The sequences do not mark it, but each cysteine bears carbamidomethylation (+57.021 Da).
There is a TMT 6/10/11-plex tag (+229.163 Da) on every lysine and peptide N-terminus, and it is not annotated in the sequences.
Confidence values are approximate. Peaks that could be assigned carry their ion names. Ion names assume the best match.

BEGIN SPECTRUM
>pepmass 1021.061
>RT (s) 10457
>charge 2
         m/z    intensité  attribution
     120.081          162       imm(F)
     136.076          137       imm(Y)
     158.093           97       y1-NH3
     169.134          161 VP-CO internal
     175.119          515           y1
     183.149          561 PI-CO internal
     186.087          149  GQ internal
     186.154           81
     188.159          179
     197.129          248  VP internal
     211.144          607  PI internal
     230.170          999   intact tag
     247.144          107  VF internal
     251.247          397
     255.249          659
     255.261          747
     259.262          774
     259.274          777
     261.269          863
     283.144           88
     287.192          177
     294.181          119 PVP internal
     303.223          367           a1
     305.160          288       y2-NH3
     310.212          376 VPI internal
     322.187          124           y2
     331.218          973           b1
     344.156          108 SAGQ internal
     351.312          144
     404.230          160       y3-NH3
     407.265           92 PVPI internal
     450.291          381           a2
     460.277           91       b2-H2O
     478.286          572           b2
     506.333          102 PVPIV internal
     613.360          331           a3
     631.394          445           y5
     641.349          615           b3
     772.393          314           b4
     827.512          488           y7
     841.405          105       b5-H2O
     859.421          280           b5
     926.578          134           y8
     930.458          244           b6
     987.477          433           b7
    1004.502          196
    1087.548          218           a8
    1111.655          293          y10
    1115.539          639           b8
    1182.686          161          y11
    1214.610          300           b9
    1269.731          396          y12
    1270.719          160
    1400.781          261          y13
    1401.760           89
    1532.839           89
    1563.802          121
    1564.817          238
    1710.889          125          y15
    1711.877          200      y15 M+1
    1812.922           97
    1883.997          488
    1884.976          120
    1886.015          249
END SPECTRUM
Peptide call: TFYMSAGQVPVPIVFR
Probability correct: 0.99
Could also be: nothing close
Backbone bonds with an ion: 12 of 15; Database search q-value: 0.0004; Protein's organism: Mytilus galloprovincialis; Neutral mass: 2040.107 Da; Stretches of unproven order: P10-V11, P12-V14

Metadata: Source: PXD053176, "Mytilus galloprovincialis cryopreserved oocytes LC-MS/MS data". The sample was sourced from Mytilus galloprovincialis. Cleavage enzyme: trypsin. Instrument of acquisition: LTQ Orbitrap Elite.